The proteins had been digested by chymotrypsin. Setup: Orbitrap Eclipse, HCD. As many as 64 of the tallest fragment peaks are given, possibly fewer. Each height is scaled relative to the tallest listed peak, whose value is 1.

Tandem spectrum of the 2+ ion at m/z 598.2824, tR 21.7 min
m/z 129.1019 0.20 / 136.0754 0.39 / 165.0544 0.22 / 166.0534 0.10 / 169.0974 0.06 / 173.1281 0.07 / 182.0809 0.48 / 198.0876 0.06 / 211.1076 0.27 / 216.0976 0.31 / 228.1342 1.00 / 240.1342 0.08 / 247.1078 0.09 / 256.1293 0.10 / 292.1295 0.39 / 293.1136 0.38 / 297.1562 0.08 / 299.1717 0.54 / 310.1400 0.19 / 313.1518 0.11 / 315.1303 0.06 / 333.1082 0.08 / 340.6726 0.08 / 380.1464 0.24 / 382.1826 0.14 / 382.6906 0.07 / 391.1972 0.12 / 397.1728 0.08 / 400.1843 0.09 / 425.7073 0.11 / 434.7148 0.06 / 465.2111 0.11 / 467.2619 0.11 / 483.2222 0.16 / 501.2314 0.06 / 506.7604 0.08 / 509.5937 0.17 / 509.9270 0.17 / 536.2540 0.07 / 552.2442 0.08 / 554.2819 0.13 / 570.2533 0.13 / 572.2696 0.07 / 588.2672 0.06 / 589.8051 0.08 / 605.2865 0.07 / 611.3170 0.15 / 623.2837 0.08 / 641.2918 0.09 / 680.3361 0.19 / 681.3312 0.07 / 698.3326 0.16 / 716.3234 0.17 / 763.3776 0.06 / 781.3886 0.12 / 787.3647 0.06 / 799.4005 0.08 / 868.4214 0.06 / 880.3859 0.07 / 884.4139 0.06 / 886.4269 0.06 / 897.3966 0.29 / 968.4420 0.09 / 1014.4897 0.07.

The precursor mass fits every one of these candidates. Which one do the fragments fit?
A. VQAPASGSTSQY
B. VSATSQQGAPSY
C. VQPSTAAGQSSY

VQAPASGSTSQY, labeled A. The counts of b and y ions that match are 12 for A, 2 for B and 4 for C.

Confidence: confident, 99%
Fragment matches:
- Y immonium, 136.0754
- int. AP, 169.0974
- y1, 182.0809
- int. SQ-18, 198.0876
- b2-17, 211.1076
- int. SQ, 216.0976
- b2, 228.1342
- int. APA, 240.1342
- int. PAS, 256.1293
- y2-18, 292.1295
- y2-17, 293.1136
- int. QAP, 297.1562
- b3, 299.1717
- y2, 310.1400
- int. PASG, 313.1518
- y3-17, 380.1464
- y3, 397.1728
- int. PASGS, 400.1843
- b5, 467.2619
- int. PASGST, 501.2314
- b7, 611.3170
- b8-18, 680.3361
- b9-18, 781.3886
- b9, 799.4005
- b10-18, 868.4214
- b10, 886.4269
- y9, 897.3966
- y10, 968.4420
- b11, 1014.4897